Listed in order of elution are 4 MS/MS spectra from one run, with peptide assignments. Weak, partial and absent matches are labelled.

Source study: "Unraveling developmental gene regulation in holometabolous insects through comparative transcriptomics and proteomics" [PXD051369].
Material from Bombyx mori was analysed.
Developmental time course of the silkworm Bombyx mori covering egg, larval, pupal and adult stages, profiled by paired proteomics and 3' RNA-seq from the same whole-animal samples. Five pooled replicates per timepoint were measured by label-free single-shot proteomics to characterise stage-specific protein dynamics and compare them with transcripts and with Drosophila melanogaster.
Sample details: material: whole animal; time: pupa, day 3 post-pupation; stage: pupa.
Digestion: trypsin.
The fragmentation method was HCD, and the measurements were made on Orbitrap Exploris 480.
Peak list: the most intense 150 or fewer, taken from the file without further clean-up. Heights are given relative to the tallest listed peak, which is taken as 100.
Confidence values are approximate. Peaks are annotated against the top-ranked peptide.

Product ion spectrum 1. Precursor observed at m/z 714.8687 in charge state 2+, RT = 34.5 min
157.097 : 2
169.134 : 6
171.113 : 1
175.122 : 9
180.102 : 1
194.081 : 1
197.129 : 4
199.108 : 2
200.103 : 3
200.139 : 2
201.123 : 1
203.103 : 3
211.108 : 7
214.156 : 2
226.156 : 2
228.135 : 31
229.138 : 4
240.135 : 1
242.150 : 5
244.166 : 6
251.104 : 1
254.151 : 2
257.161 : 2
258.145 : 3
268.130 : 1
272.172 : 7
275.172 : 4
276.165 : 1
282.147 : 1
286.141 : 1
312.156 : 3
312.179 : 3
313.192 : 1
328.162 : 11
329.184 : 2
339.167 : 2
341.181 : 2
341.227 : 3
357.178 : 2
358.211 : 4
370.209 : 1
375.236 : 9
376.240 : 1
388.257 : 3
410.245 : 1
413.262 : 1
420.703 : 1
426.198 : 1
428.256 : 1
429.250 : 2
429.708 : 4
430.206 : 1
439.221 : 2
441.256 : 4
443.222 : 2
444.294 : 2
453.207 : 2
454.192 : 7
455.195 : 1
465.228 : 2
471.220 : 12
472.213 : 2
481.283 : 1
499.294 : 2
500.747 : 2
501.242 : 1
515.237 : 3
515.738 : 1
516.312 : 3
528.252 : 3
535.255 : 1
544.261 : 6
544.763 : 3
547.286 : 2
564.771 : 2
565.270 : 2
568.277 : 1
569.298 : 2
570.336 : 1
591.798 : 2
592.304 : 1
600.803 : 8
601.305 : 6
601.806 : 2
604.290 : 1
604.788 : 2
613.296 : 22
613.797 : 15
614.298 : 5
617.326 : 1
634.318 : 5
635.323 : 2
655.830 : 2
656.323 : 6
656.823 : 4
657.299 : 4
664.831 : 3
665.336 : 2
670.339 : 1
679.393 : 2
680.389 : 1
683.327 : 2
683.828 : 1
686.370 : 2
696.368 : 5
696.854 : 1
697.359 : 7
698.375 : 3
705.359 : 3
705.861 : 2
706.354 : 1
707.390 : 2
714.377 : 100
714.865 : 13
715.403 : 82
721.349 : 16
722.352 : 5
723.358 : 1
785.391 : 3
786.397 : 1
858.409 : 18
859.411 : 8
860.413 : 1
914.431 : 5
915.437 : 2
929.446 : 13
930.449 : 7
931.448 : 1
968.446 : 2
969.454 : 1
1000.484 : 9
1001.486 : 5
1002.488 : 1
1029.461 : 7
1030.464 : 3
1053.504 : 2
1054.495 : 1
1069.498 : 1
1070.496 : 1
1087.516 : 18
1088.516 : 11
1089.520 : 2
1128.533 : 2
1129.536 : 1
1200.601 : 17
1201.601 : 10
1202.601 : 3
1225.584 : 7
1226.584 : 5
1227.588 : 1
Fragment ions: 175.122 -> y1 +R | 276.165 -> y2 +T | 375.236 -> y3 +V | 547.286 -> y5 +GD | 634.318 -> y6 +S | 721.349 -> y7 +S | 858.409 -> y8 +H | 429.708 -> y8^2+ | 929.446 -> y9 +A | 465.228 -> y9^2+ | 1000.484 -> y10 +A | 500.747 -> y10^2+ | 1087.516 -> y11 +S | 544.261 -> y11^2+ | 1200.601 -> y12 +L | 600.803 -> y12^2+ | 664.831 -> y13^2+ +Q | 228.135 -> b2 +VQ | 428.256 -> b4 +LS | 499.294 -> b5 +A | 707.390 -> b7 +AH | 1053.504 -> b11 | 358.211 -> y3-NH3 | 420.703 -> y8-H2O^2+ | 1069.498 -> y11-H2O | 1070.496 -> y11-NH3 | 535.255 -> y11-H2O^2+ | 591.798 -> y12-H2O^2+ | 655.830 -> y13-H2O^2+ | 656.323 -> y13-NH3^2+ | 211.108 -> b2-NH3 | 410.245 -> b4-H2O | 481.283 -> b5-H2O | 568.277 -> b12-NH3^2+ | 200.139 -> a2 | 679.393 -> a7 | 705.359 -> precursor-H2O^2+ | 201.123 -> LS internal | 214.156 -> QL-CO internal | 242.150 -> QL internal | 329.184 -> QLS internal | 229.138 -> b2 M+1 | 376.240 -> y3 M+1 | 430.206 -> y8^2+ M+1 | 544.763 -> y11^2+ M+1 | 592.304 -> y12-H2O^2+ M+1 | 601.305 -> y12^2+ M+1 | 601.806 -> y12^2+ M+2 | 635.323 -> y6 M+1 | 656.823 -> y13-NH3^2+ M+1 | 665.336 -> y13^2+ M+1 | 705.861 -> precursor-H2O^2+ M+1 | 722.352 -> y7 M+1 | 723.358 -> y7 M+2 | 859.411 -> y8 M+1 | 860.413 -> y8 M+2 | 930.449 -> y9 M+1 | 931.448 -> y9 M+2 | 1001.486 -> y10 M+1 | 1002.488 -> y10 M+2 | 1088.516 -> y11 M+1 | 1089.520 -> y11 M+2 | 1201.601 -> y12 M+1 | 1202.601 -> y12 M+2
Sequence: VQLSAAHSSGDVTR with an M+1 precursor
Match probability: 99%
Chemical formula: C58H98N20O22
Calculated mass: 1426.7165 Da
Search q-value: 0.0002
Taxon: Bombyx mori

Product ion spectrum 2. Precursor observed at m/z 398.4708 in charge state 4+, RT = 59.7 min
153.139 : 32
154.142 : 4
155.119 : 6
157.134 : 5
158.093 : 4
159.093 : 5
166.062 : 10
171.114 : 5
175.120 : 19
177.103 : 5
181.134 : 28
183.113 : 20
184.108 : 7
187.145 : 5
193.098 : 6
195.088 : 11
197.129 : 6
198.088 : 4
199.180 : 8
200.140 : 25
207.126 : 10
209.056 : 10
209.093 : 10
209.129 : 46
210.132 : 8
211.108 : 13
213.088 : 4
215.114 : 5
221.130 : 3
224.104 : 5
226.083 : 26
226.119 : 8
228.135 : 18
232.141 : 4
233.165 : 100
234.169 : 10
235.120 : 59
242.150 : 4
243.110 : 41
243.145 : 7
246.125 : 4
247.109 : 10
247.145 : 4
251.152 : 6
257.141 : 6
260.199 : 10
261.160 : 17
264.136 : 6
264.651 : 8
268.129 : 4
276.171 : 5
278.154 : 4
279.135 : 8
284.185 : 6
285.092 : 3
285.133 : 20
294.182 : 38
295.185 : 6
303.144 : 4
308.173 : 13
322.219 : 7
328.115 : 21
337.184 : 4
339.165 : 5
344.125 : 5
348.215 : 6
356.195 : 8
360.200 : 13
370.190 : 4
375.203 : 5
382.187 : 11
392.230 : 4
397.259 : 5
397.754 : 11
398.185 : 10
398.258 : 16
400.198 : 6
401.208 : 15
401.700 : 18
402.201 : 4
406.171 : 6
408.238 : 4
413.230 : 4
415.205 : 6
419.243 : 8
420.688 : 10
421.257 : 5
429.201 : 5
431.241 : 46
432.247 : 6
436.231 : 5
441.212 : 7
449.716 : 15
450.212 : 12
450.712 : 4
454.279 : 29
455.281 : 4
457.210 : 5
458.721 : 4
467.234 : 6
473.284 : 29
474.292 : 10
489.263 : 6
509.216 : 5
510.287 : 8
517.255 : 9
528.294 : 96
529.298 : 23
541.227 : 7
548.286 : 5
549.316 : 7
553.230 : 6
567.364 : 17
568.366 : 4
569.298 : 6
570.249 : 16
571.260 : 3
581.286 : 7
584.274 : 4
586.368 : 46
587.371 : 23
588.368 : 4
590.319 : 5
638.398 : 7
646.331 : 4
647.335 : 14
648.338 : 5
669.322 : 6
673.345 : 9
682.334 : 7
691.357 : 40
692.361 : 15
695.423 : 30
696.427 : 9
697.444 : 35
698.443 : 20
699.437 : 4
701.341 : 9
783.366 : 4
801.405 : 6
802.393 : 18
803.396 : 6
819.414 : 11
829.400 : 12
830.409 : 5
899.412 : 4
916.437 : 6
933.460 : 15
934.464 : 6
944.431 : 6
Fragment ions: 260.199 -> y2 +LK | 454.279 -> y4 +GH | 567.364 -> y5 +I | 284.185 -> y5^2+ | 638.398 -> y6 +A | 695.423 -> y7 +G | 348.215 -> y7^2+ | 243.145 -> b2 +NK | 570.249 -> b5 +PN(deam)D | 669.322 -> b6 +V | 783.366 -> b7 +N | 569.298 -> b11^2+ | 226.119 -> b2-NH3 | 553.230 -> b5-NH3 | 455.281 -> y4 M+1 | 568.366 -> y5 M+1 | 696.427 -> y7 M+1
Sequence: NKPN(deam)DVNLGAIGHLK
Match probability: 65%
Not ruled out: N(deam)KPNDVNLGAIGHLK [20%]
The doubt is over which residue is modified.

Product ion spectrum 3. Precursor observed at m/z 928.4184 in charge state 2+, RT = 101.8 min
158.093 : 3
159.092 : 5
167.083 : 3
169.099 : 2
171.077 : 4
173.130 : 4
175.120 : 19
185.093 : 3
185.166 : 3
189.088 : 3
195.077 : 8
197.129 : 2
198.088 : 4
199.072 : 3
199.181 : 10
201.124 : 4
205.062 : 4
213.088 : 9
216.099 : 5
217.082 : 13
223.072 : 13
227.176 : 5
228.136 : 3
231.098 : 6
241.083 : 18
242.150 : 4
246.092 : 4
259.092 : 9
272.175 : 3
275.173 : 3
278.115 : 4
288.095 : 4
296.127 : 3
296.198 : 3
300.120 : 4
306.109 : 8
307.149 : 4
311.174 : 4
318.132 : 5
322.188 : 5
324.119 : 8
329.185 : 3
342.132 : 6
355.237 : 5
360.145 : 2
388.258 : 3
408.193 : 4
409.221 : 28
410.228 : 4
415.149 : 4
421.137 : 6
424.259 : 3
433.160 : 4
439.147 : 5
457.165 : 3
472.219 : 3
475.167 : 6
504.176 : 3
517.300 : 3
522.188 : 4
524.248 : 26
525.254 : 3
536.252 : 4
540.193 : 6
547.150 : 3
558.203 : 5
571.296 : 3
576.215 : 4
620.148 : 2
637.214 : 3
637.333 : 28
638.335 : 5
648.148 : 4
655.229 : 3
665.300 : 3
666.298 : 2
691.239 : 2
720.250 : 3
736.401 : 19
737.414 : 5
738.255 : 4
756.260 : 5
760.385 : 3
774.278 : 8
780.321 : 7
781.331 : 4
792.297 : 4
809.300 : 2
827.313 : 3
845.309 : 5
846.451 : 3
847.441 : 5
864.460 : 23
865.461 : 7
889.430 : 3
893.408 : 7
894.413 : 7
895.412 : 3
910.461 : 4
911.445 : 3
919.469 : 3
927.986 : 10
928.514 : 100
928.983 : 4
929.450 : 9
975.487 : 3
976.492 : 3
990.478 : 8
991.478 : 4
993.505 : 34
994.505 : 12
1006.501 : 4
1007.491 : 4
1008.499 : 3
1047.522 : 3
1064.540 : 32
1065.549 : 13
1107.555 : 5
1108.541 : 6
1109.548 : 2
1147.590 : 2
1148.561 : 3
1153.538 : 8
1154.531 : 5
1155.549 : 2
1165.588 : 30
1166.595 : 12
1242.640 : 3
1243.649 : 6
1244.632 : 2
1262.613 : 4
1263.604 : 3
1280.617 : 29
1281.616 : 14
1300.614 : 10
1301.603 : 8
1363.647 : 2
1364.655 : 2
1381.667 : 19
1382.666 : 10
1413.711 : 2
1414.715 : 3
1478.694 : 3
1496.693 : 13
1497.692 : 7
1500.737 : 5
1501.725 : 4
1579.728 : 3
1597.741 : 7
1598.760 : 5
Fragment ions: 175.120 -> y1 +R | 322.188 -> y2 +F | 409.221 -> y3 +S | 524.248 -> y4 +D | 637.333 -> y5 +I | 736.401 -> y6 +V | 864.460 -> y7 +Q | 993.505 -> y8 +E | 1064.540 -> y9 +A | 1165.588 -> y10 +T | 1280.617 -> y11 +D | 1381.667 -> y12 +T | 1496.693 -> y13 +D | 1597.741 -> y14 +T | 259.092 -> b2 +(ac)-ES | 360.145 -> b3 +T | 475.167 -> b4 +D | 576.215 -> b5 +T | 691.239 -> b6 +D | 792.297 -> b7 +T | 158.093 -> y1-NH3 | 846.451 -> y7-H2O | 847.441 -> y7-NH3 | 975.487 -> y8-H2O | 1047.522 -> y9-NH3 | 1148.561 -> y10-NH3 | 1262.613 -> y11-H2O | 1363.647 -> y12-H2O | 1478.694 -> y13-H2O | 1579.728 -> y14-H2O | 241.083 -> b2-H2O | 342.132 -> b3-H2O | 558.203 -> b5-H2O | 774.278 -> b7-H2O | 231.098 -> a2 | 171.077 -> ST-H2O internal | 189.088 -> ST internal | 199.072 -> TD-H2O internal | 217.082 -> TD internal | 228.136 -> QV internal | 300.120 -> TDT-H2O internal | 318.132 -> TDT internal | 433.160 -> TDTD internal | 410.228 -> y3 M+1 | 525.254 -> y4 M+1 | 638.335 -> y5 M+1 | 865.461 -> y7 M+1 | 976.492 -> y8-H2O M+1 | 994.505 -> y8 M+1 | 1065.549 -> y9 M+1 | 1166.595 -> y10 M+1 | 1281.616 -> y11 M+1 | 1364.655 -> y12-H2O M+1 | 1382.666 -> y12 M+1 | 1497.692 -> y13 M+1
Sequence: (ac)-ESTDTDTAEQVIDSFR
Match probability: 80%

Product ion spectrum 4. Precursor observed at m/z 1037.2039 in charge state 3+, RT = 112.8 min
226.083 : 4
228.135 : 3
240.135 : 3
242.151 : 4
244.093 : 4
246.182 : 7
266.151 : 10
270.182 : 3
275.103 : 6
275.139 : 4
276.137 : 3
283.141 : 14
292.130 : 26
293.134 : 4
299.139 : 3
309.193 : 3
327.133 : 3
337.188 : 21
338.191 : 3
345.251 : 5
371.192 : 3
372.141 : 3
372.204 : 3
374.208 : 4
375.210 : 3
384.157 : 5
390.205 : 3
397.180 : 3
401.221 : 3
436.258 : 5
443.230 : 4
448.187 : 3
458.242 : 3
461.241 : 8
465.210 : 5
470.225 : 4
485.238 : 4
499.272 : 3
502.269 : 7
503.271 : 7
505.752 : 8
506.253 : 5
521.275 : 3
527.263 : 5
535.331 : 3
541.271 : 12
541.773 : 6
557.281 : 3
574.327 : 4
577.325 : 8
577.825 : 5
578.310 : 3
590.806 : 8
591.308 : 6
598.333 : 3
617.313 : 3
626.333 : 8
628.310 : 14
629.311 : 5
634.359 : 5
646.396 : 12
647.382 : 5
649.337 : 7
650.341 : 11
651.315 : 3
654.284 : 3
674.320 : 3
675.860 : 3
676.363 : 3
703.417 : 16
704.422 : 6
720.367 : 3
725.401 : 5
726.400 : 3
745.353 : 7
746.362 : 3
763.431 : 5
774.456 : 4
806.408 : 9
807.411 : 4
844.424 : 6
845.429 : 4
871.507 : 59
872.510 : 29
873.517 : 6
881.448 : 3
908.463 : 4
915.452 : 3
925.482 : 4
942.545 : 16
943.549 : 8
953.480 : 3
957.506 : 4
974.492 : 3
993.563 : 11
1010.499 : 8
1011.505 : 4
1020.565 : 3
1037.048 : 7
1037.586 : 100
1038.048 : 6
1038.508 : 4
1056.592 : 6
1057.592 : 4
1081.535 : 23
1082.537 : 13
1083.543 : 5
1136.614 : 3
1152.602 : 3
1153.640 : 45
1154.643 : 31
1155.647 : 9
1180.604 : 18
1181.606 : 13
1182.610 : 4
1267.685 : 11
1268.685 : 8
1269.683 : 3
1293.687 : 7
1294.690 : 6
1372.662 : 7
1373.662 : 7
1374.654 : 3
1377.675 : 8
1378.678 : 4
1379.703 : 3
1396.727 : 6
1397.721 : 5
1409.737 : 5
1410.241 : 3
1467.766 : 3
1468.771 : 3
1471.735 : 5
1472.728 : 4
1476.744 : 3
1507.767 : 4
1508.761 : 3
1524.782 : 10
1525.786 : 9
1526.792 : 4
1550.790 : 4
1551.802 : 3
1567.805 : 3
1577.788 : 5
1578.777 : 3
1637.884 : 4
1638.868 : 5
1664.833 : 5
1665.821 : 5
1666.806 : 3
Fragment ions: 246.182 -> y2 +VK | 345.251 -> y3 +V | 646.396 -> y6 +PGF | 703.417 -> y7 +G | 774.456 -> y8 +A | 871.507 -> y9 +P | 436.258 -> y9^2+ | 942.545 -> y10 +A | 1056.592 -> y11 +N | 1153.640 -> y12 +P | 577.325 -> y12^2+ | 1267.685 -> y13 +N | 1396.727 -> y14 +E | 1467.766 -> y15 +A | 1524.782 -> y16 +G | 1637.884 -> y17 +L | 292.130 -> b2 +YQ | 628.310 -> b6 | 925.482 -> b9 +PSL | 1372.662 -> b14 | 1471.735 -> b15 +V | 1136.614 -> y12-NH3 | 1379.703 -> y14-NH3 | 1507.767 -> y16-NH3 | 275.103 -> b2-NH3 | 908.463 -> b9-NH3 | 226.083 -> EN-H2O internal | 228.135 -> GAV internal | 240.135 -> PAA internal | 242.151 -> LGA internal | 244.093 -> EN internal | 266.151 -> PPA internal | 270.182 -> VLG internal | 276.137 -> FGA internal | 283.141 -> PNA internal | 337.188 -> PPAA internal | 371.192 -> LGAE internal | 401.221 -> PGFV internal | 470.225 -> PSLGD internal | 521.275 -> PPAAPS internal | 527.263 -> PAGPGF internal | 293.134 -> b2 M+1 | 338.191 -> PPAA internal M+1 | 577.825 -> y12^2+ M+1 | 629.311 -> b6 M+1 | 704.422 -> y7 M+1 | 872.510 -> y9 M+1 | 873.517 -> y9 M+2 | 943.549 -> y10 M+1 | 1057.592 -> y11 M+1 | 1154.643 -> y12 M+1 | 1155.647 -> y12 M+2 | 1268.685 -> y13 M+1 | 1269.683 -> y13 M+2 | 1373.662 -> b14 M+1 | 1374.654 -> b14 M+2 | 1397.721 -> y14 M+1 | 1468.771 -> y15 M+1 | 1472.728 -> b15 M+1 | 1508.761 -> y16-NH3 M+1 | 1525.786 -> y16 M+1 | 1526.792 -> y16 M+2
Sequence: YQPPAAPSLGDFGAVLGAENPNAPAGPGFVVK with an M+1 precursor
Match probability: 99%
Chemical formula: C143H214N36O42
Calculated mass: 3107.5716 Da
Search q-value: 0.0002
Taxon: Bombyx mori